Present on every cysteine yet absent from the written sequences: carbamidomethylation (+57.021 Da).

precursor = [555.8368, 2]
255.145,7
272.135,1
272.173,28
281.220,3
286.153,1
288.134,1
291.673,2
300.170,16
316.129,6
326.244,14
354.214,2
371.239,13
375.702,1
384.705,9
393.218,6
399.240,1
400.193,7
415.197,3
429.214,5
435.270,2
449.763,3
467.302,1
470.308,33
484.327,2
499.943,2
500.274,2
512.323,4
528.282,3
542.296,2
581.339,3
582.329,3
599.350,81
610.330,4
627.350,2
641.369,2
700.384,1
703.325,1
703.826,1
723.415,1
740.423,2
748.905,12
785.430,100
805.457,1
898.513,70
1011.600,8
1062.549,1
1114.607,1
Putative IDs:
#1 VLLWEVVPR | 99%
Elemental formula: C54H87N13O12 | Error: -0.6 ppm | Intensity explained: 89% | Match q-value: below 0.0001 | From protein: DNA-directed RNA polymerase subunit beta' (rpoC, Q1D7U2) | Position in protein: 565-573
Labelled peaks:
255.145: y2-NH3+
272.173: y2+
288.134: WE-CO internal
300.170: LW internal
316.129: WE internal
326.244: b3+
354.214: y3-NH3+
371.239: y3+
384.705: y6-NH3++
393.218: y6++
415.197: WEV internal
429.214: LWE internal
449.763: y7++
470.308: y4+
484.327: a4+
512.323: b4+
528.282: LWEV internal
542.296: LLWE internal
581.339: y5-H2O+
582.329: y5-NH3+
599.350: y5+
641.369: b5+
785.430: y6+
898.513: y7+
1011.600: y8+

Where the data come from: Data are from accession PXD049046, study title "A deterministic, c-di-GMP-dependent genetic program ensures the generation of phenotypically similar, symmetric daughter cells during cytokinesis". The sample originates from Myxococcus xanthus. Experimental condition: material: cells; treatment: biotin 100 µM and cephalexin 35 µg/ml; time: 4 h; medium: 1% CTT liquid medium; extract: streptavidin enrichment of biotinylated proteins, on-bead tryptic digest. Digested with trypsin. Spectra from Orbitrap Exploris 480, fragmentation method HCD.